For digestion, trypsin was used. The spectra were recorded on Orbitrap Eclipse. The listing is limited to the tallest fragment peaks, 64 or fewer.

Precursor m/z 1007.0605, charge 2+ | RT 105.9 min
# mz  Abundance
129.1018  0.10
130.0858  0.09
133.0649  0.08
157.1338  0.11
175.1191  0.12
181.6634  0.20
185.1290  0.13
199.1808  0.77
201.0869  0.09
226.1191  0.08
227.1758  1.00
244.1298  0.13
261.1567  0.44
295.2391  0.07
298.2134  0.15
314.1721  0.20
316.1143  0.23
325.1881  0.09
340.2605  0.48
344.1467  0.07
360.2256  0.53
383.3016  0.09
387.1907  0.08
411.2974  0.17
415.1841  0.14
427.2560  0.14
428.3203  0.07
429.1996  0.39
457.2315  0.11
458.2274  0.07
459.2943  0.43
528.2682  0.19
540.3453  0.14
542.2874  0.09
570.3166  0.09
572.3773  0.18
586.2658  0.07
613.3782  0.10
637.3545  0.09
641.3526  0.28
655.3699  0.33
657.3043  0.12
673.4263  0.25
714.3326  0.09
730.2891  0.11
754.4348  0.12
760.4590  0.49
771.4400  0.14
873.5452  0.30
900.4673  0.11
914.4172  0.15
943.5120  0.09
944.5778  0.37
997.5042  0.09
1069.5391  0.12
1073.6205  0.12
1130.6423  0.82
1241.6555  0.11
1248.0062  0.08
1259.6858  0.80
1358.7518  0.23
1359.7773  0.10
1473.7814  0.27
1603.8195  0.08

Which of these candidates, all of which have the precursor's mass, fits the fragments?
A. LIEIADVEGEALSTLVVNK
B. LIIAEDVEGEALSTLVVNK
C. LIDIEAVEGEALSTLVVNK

B = LIIAEDVEGEALSTLVVNK. Counting the matched b and y ions gives 18 for A, 20 for B and 16 for C.

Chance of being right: 99%
Matched peaks:
y1-18	129.10
y1-17	130.09
internal IA-28	157.13
internal IA	185.13
a2	199.18
internal AE	201.09
b2	227.18
y2-17	244.13
y2	261.16
internal IIA	298.21
internal IAE	314.17
internal AED	316.11
b3	340.26
internal EDV	344.15
y3	360.23
a4	383.30
b4	411.30
internal AEDV	415.18
internal IIAE	427.26
internal IAED	429.20
y4	459.29
b5	540.35
y5	572.38
b6-18	637.35
b6	655.37
y6	673.43
b7	754.43
y7	760.46
y8	873.55
y9	944.58
b10	1069.54
y10	1073.62
y11	1130.64
y12	1259.69
y13	1358.75
y14	1473.78